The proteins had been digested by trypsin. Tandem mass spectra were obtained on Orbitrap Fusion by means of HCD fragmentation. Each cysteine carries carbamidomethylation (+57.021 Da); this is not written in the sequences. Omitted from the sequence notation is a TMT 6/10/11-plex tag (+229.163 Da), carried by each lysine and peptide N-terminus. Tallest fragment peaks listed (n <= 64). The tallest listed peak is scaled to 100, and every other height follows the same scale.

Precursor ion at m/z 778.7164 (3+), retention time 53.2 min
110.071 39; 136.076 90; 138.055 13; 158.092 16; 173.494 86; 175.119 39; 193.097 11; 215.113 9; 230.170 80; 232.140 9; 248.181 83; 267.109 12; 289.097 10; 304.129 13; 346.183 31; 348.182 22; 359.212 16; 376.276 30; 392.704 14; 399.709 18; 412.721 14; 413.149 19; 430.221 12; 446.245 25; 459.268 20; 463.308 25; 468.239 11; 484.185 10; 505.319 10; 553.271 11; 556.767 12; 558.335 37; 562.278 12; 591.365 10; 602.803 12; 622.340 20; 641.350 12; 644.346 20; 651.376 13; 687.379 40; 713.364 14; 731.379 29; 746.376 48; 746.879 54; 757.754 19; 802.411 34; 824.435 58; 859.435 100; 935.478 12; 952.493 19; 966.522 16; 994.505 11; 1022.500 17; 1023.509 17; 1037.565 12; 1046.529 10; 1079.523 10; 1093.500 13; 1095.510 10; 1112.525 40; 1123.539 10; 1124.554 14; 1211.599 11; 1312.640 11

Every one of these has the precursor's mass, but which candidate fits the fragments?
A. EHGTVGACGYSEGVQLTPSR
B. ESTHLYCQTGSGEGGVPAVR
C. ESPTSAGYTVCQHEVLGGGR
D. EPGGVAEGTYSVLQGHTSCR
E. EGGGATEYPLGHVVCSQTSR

Choice C (ESPTSAGYTVCQHEVLGGGR). The b and y ions that match come to 2 for A, 3 for B, 21 for C, 2 for D and 2 for E.

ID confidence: near certain, 99%
Matched peaks:
| m/z | ion |
|---|---|
| 859.435 | b7 |
| 136.076 | Y immonium |
| 230.170 | whole tag |
| 824.435 | y8 |
| 1112.525 | y10 |
| 687.379 | y7 |
| 175.119 | y1 |
| 110.071 | H immonium |
| 558.335 | y6 |
| 802.411 | b6 |
| 346.183 | y4 |
| 731.379 | b5 |
| 446.245 | b2 |
| 459.268 | y5 |
| 644.346 | b4 |
| 952.493 | y9 |
| 1023.509 | b8 isotope |
| 1022.500 | b8 |
| 359.212 | b1 |
| 158.092 | y1-NH3 |
| 713.364 | b5-H2O |
| 412.721 | y8++ |
| 267.109 | HE internal |
| 935.478 | y9-NH3 |
| 556.767 | y10++ |
| 1312.640 | y12 |
| 994.505 | a8 |
| 1211.599 | y11 |
| 468.239 | y9-NH3++ |
| 1095.510 | y10-NH3 |
| 1123.539 | b9 |
| 289.097 | CQ internal |
| 232.140 | y2 |
| 215.113 | y2-NH3 |